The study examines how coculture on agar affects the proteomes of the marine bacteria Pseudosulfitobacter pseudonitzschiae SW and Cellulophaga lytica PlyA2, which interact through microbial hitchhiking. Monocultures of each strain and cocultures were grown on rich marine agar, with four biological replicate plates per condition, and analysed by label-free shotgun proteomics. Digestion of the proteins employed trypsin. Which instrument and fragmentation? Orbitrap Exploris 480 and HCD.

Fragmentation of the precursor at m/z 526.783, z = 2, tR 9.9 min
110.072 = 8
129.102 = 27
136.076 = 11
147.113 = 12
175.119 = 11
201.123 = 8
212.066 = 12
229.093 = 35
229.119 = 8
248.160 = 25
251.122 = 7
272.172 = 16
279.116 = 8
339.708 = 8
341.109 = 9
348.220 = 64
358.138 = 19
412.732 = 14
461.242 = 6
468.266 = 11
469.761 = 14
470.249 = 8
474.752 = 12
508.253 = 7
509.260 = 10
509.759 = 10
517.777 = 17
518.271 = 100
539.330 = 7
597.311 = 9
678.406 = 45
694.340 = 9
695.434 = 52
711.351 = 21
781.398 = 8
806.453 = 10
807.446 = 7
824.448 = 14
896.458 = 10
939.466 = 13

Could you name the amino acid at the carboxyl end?
It is lysine (K).

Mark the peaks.
110.072 (imm H), 129.102 (y1-H2O), 147.113 (y1), 201.123 (a2), 229.119 (b2), 517.777 (parent-H2O^2+), 518.271 (parent-NH3^2+), 597.311 (y7), 711.351 (y8), 824.448 (y9), 939.466 (y10)

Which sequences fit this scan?
IDINAGHGAGK - highly likely, 90%

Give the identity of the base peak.
mz=518.271; ion=parent-NH3^2+; description=the whole peptide after loss of ammonia

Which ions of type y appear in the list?
y1, y7, y8, y9 and y10.

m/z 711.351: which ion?
The peak at m/z 711.351 is y8: the last 8 residues (NAGHGAGK), charge 1+.